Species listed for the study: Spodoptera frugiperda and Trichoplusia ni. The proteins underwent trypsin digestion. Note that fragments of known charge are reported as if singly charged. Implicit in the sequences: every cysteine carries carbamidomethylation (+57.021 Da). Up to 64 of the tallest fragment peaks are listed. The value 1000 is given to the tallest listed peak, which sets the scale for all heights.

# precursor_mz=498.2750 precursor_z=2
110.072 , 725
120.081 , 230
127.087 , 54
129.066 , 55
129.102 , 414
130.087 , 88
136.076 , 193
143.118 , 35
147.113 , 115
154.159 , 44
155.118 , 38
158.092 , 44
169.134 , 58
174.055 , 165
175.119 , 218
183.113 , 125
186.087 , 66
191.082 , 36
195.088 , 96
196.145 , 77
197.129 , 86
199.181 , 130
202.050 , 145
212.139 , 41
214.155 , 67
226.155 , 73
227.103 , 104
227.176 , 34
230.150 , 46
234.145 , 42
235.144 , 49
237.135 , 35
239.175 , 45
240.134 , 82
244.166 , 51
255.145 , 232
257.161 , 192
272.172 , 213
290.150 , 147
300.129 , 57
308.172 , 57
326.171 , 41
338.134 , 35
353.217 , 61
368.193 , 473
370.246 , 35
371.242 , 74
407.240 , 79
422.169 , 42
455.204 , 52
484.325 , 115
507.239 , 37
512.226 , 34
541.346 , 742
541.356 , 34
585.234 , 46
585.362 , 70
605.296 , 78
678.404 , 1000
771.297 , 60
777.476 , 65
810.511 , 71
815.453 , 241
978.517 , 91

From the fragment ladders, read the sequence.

With a charge of 2+, the precursor at m/z 498.2750 amounts to 994.535 Da as a neutral molecule.

We read the y series from the C-terminus, starting from water plus a proton (19.018):
y1 175.119: +156.101 = R
y2 272.172: +97.053 = P
y3 371.242: +99.070 = V
y4 484.325: +113.083 = L/I
y5 541.346: +57.021 = G
y6 678.404: +137.058 = H
y7 777.476: +99.072 = V
Gap between the last y ion and the whole peptide (MH+): 218.07 = possibly A + M(+15.99), or M + S (order not shown)

Take a proton (1.007) as the start and read the b series from the N-terminus:
b? 455.204: +454.197 = a gap (residues unknown)
b? 512.226: +57.022 = G

From these steps alone: [218.07]VHGLVPR. Mass does not tell L from I, so L stands for either.

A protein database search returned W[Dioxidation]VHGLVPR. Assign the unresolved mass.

The gap of 218.07 is W[Dioxidation], calculated 218.069.
Calculated mass 994.535 Da; observed 994.535 Da.

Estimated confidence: 0.90
Identified fragments:
110.072 imm H
158.092 y1-NH3
169.134 VP-CO internal
175.119 y1
191.082 a1
195.088 HG internal
197.129 VP internal
237.135 VH internal
255.145 y2-NH3
272.172 y2
290.150 a2
308.172 HGL internal
371.242 y3
407.240 VHGL internal
455.204 b3
484.325 y4
512.226 b4
541.346 y5
678.404 y6
777.476 y7